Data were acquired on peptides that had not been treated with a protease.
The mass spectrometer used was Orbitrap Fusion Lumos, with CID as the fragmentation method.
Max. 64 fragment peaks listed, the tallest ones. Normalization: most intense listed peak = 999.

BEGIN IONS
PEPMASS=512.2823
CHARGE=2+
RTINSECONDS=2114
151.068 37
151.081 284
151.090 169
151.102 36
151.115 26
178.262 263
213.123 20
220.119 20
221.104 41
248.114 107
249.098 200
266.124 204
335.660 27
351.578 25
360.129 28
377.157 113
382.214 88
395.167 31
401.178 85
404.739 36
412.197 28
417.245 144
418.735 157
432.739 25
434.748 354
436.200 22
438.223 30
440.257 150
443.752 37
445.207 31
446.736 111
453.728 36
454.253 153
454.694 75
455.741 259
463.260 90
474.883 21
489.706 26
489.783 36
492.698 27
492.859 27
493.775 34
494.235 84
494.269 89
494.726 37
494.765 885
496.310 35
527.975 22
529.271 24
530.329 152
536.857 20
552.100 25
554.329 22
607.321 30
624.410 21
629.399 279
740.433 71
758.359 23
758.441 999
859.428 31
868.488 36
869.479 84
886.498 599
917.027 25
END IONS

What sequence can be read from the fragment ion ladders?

Converting the precursor at m/z 512.2823 (2+) to neutral mass gives 1022.550 Da.

y-ion ladder, read starting at the C-terminus, from H2O plus a proton (19.018):
y ion 417.245: +398.227 = an unresolved gap
y ion 530.329: +113.084 = L/I
y ion 629.399: +99.070 = V
y ion 758.441: +129.042 = E
y ion 886.498: +128.057 = Q
From the last y ion to the whole peptide (MH+): 137.06 = H

Series: b; read from: N-terminus; start: a proton (1.007):
b2 266.124: +265.117 = tentatively H + Q, order unknown
b3 395.167: +129.043 = E
b4 494.235: +99.068 = V
b5 607.321: +113.086 = L/I
From the final b ion to the whole peptide (MH+ minus water): 398.23 = an unresolved gap

That gives HQEVL[398.227 Da]; these steps do not settle the rest. L is written for L/I.

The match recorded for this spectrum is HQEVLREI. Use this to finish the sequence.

The gap of 398.227 is REI, calculated 398.228.
Total: 1022.551 Da calculated, 1022.550 Da from the precursor.

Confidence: almost certain, 99%
Annotation: 758.441 y6, 886.498 y7, 434.748 y7-H2O²⁺, 629.399 y5, 266.124 b2, 249.098 b2-NH3, 530.329 y4, 417.245 y3, 377.157 b3-H2O, 446.736 b7²⁺, 248.114 b2-H2O, 382.214 b6²⁺, 869.479 y7-NH3, 494.235 b4, 740.433 y6-H2O, 443.752 y7²⁺, 868.488 y7-H2O, 395.167 b3, 438.223 b7-NH3²⁺, 607.321 b5
Likely co-fragmented peptide: REDKPPLAV, charge 2, m/z 512.79; its peaks: 401.178 b3, 496.310 y5, 529.271 b4, 624.410 y6